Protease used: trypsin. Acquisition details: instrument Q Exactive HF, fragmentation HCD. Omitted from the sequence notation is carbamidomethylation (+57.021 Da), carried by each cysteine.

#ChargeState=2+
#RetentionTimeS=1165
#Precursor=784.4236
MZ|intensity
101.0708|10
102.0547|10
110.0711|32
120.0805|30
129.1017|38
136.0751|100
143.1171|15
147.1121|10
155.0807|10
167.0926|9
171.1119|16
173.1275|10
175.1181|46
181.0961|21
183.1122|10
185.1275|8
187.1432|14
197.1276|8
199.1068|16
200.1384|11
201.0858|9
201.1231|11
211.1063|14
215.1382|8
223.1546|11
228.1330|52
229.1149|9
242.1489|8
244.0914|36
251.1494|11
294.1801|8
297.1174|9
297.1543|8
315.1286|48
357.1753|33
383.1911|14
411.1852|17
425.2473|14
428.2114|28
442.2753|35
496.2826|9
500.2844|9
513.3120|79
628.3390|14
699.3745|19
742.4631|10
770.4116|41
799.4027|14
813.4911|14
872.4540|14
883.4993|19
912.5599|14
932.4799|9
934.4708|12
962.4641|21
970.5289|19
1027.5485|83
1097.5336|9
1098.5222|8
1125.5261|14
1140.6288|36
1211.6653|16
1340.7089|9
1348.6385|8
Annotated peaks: 175.1181 y1 +R, 442.2753 y4 +PGL, 513.3120 y5 +A, 628.3390 y6 +D, 699.3745 y7 +A, 770.4116 y8 +A, 883.4993 y9 +L, 970.5289 y10 +S, 1027.5485 y11 +G, 1140.6288 y12 +L, 1211.6653 y13 +A, 1340.7089 y14 +E, 228.1330 b2 +IN, 357.1753 b3 +E, 428.2114 b4 +A, 425.2473 y4-NH3, 496.2826 y5-NH3, 211.1063 b2-NH3, 411.1852 b4-NH3, 200.1384 a2, 143.1171 int. LG-CO, 155.0807 int. PG, 171.1119 int. LG, 173.1275 int. SL-CO, 183.1122 int. SL-H2O, 185.1275 int. AL, 201.0858 int. EA, 201.1231 int. SL, 242.1489 int. ALG, 244.0914 int. NE, 297.1174 int. NEA-H2O, 315.1286 int. NEA, 102.0547 imm. E
Matches: {"INEALGSLAADAPGLR": 0.99}
Monoisotopic mass: 1566.8366 Da | Precursor error: -2.5 ppm | Intensity explained: 61% | Bonds covered: 12 of 15